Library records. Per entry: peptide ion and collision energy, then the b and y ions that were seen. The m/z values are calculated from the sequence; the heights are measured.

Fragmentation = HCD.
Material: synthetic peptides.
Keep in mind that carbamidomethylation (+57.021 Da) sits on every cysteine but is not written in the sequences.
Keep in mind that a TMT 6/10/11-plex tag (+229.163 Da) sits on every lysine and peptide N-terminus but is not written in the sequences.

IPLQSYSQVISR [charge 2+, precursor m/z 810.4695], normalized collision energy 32
175.119 : 7% "y1"
262.151 : 2% "y2"
343.254 : 67% "b1"
345.201 : 1% "y6++"
375.235 : 1% "y3"
474.303 : 1% "y4"
553.391 : 2% "b3"
602.362 : 1% "y5"
639.346 : 6% "y11++"
681.450 : 3% "b4"
689.394 : 3% "y6"
768.482 : 2% "b5"
852.457 : 2% "y7"
931.545 : 2% "b6"
939.489 : 8% "y8"
1018.577 : 1% "b7"
1067.548 : 7% "y9"
1146.636 : 3% "b8"
1180.632 : 3% "y10"
1245.704 : 3% "b9"
1277.685 : 100% "y11"
1358.788 : 1% "b10"
1445.820 : 2% "b11"

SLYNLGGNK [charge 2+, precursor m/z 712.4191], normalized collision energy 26
317.202 : 57% "b1"
376.276 : 29% "y1"
430.286 : 57% "b2"
547.340 : 29% "y3"
593.350 : 57% "b3"
604.362 : 100% "y4"
707.393 : 57% "b4"
717.446 : 43% "y5"
820.477 : 57% "b5"
831.489 : 57% "y6"
877.498 : 14% "b6"
994.552 : 57% "y7"
1048.562 : 14% "b8"
1107.636 : 29% "y8"

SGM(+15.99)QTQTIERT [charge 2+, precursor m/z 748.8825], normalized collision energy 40
120.066 : 6% "y1"
276.167 : 100% "y2"
317.202 : 62% "b1"
374.224 : 40% "b2"
405.209 : 17% "y3"
518.293 : 23% "y4"
521.259 : 11% "b3"
619.341 : 15% "y5"
649.318 : 9% "b4"
689.353 : 2% "b10++"
747.400 : 34% "y6"
750.365 : 6% "b5"
848.447 : 13% "y7"
878.424 : 4% "b6"
976.506 : 17% "y8"
979.472 : 6% "b7"

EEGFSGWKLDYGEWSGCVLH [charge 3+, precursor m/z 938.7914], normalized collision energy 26
156.077 : 100% "y1"
269.161 : 43% "y2"
359.213 : 5% "b1"
368.229 : 8% "y3"
488.255 : 6% "b2"
585.281 : 4% "y5"
672.313 : 4% "y6"
690.372 : 14% "b8++"
746.914 : 12% "b9++"
779.377 : 4% "b5"
804.427 : 62% "b10++"
885.959 : 16% "b11++"
914.470 : 7% "b12++"
978.991 : 34% "b13++"
1072.031 : 14% "b14++"
1115.547 : 8% "b15++"
1144.057 : 8% "b16++"
1207.520 : 11% "y10"
1224.073 : 17% "b17++"
1228.581 : 4% "y19++"
1273.607 : 35% "b18++"
1330.149 : 50% "b19++"